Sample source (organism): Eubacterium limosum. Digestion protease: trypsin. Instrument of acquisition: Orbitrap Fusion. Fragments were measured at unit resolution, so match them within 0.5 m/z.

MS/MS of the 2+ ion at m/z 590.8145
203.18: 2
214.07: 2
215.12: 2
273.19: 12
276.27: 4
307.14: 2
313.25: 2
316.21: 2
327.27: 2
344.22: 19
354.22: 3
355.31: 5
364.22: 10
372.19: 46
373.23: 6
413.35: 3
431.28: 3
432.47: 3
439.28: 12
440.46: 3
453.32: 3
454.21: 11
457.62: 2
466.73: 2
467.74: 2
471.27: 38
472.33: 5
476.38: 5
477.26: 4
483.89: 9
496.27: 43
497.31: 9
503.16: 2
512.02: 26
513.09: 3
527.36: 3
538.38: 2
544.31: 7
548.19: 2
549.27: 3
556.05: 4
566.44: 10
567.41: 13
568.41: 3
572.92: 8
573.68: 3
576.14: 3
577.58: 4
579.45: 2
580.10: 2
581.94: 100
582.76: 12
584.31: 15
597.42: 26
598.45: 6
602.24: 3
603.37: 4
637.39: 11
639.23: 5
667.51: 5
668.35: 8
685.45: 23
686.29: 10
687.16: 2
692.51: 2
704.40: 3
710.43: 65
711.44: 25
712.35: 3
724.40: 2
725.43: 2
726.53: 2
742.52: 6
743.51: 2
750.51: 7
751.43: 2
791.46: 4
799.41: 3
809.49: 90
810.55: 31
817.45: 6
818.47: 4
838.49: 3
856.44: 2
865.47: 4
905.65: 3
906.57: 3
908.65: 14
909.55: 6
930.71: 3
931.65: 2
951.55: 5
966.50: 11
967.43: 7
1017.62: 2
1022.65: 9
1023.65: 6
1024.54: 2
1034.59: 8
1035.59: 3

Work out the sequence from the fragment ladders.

At charge 2+, a precursor m/z of 590.8145 gives a neutral mass of 1179.614 Da.

y series, read from the C-terminus, starting from water plus a proton (19.018):
y2 276.27: +257.25 = possibly A + W, or C(+57.02) + P, or E + K/Q, or R + T
y3 439.28: +163.01 = Y
y4 496.27: +56.99 = G
y5 597.42: +101.15 = T
y6 710.43: +113.01 = L/I
y7 809.49: +99.06 = V
y8 908.65: +99.16 = V
y9 1022.65: +114.00 = N
Step from the last y ion to MH+: 157.97 = possibly A + S, or G + T

b-ion series, N-terminus onward, starting at 1.007 (a proton):
b 273.19: +272.18 = a stretch that the mass alone does not identify
b 372.19: +99.00 = V
b 471.27: +99.08 = V
b 584.31: +113.04 = L/I
b 685.45: +101.14 = T
b 742.52: +57.07 = G
b 905.65: +163.13 = Y
b 1034.59: +128.94 = E
How far from the last b ion to MH+ minus water? 128.02 = K/Q

These steps get as far as {157.97}NVVLTGYE(K/Q), leaving the gaps open. Each L may be isoleucine.

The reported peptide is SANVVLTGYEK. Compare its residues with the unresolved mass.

SA weighs 158.069, for the gap of 157.97.
The whole peptide comes to 1179.614 Da, against 1179.614 measured.

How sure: very high, 99%
Assigned peaks: 273.19 [b3], 276.27 [y2], 344.22 [a4], 354.22 [b4-H2O], 355.31 [b4-NH3], 372.19 [b4], 373.23 [b4 isotope], 439.28 [y3], 440.46 [y3 isotope], 453.32 [b5-H2O], 454.21 [b5-NH3], 471.27 [b5], 472.33 [b5 isotope], 496.27 [y4], 497.31 [y4 isotope], 512.02 [y9^2+], 566.44 [b6-H2O], 567.41 [b6-NH3], 568.41 [b6-NH3 isotope], 581.94 [prec-H2O^2+], 584.31 [b6], 597.42 [y5], 598.45 [y5 isotope], 667.51 [b7-H2O], 668.35 [b7-NH3], 685.45 [b7], 686.29 [b7 isotope], 692.51 [y6-H2O], 710.43 [y6], 711.44 [y6 isotope], 724.40 [b8-H2O], 742.52 [b8], 743.51 [b8 isotope], 791.46 [y7-H2O], 809.49 [y7], 810.55 [y7 isotope], 905.65 [b9], 908.65 [y8], 909.55 [y8 isotope], 1017.62 [b10-NH3], 1022.65 [y9], 1023.65 [y9 isotope], 1034.59 [b10], 1035.59 [b10 isotope]